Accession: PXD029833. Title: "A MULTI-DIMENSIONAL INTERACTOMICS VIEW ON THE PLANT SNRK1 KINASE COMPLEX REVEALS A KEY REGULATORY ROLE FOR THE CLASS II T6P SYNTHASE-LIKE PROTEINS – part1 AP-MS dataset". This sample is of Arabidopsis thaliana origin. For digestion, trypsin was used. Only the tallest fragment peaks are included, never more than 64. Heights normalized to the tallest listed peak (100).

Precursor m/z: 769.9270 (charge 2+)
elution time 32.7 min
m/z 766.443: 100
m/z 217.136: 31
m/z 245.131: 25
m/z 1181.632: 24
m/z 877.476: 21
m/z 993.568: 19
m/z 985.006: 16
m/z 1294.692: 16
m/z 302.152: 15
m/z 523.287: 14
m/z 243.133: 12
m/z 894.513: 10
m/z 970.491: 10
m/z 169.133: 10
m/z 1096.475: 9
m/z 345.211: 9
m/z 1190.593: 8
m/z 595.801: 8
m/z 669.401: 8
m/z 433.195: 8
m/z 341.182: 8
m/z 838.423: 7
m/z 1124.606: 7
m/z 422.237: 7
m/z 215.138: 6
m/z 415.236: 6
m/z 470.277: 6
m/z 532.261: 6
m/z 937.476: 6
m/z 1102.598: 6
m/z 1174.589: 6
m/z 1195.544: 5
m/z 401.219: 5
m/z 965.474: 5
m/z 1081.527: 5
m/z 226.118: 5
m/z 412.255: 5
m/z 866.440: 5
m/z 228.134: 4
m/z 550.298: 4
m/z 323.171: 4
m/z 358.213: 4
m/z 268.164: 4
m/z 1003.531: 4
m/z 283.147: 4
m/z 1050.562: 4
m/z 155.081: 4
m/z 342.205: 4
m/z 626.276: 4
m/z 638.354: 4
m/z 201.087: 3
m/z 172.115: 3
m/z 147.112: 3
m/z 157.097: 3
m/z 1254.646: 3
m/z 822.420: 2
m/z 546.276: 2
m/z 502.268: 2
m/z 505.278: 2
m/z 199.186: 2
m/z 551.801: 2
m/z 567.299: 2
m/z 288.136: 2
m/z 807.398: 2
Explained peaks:
ion	m/z
y1+ +K	147.112
y3+ +TP	345.211
y7+	766.443
y9+ +VQ	993.568
y10+ +M	1124.606
y11+ +G	1181.632
b2+ +IM	245.131
b3+ +L	358.213
b4+ +G	415.236
b5+ +M	546.276
y8-NH3+	877.476
a2+	217.136
int QP	226.118
int VQ	228.134
int GMV	288.136
int MLG	302.152
int QPP	323.171
int LGMV	401.219
int VQPP	422.237
int MLGM	433.195
int PPQVT	523.287
Leading candidate: IMLGMVQPPQVTPK 99%
Formula: C69H119N17O18S2
Calculated mass: 1537.8360 Da
Share of listed intensity explained: 56%
Cleavage: one end was not made by the enzyme
Order taken from the database: I1-M2, V6-Q7, P8-V11, T12-P13